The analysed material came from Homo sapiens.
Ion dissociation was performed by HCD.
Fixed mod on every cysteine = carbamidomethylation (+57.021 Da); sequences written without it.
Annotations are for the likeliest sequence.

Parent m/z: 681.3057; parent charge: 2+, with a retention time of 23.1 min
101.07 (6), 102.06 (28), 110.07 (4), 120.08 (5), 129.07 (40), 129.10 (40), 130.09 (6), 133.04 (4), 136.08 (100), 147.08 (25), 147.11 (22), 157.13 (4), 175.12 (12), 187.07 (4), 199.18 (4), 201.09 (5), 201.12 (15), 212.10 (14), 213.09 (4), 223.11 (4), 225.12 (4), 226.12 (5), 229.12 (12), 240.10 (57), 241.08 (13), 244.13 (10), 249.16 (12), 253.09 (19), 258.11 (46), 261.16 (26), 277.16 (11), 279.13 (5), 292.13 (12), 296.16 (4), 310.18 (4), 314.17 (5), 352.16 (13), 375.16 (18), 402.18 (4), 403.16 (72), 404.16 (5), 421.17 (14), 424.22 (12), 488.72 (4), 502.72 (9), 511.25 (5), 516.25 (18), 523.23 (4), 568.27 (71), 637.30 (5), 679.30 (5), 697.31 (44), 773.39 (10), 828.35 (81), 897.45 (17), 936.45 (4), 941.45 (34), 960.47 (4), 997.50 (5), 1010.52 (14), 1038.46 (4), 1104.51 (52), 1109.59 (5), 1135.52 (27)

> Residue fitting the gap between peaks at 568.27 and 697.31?
Spacing 129.04 -> glutamate (E), residue mass 129.04.

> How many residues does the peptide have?
The peptide has 11 residues.

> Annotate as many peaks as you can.
101.07: Imm-Q
102.06: a1
129.10: y1-H2O
130.09: y1-NH3
136.08: Imm-Y
147.11: y1
187.07: int. EG
240.10: b2-H2O
241.08: b2-NH3
244.13: y2-NH3
249.16: int. YL-CO
258.11: b2
261.16: y2
277.16: int. YL
403.16: b3-H2O
421.17: b3
424.22: y3
511.25: y4
516.25: b4-H2O
568.27: y5
679.30: y6-H2O
697.31: y6
828.35: y7
941.45: y8
1104.51: y9

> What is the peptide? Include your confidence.
EQYLMEGSYNK (confidence 99%)

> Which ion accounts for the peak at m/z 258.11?
The ion at m/z 258.11 is b2, corresponding to the first 2 residues (EQ), charge 1+.

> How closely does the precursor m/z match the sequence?
That is an error of -0.1 ppm, since the calculated m/z is 681.3057.

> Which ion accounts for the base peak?
The ion at m/z 136.08 is Imm-Y, corresponding to the immonium ion of tyrosine.

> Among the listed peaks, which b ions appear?
b2 and b3.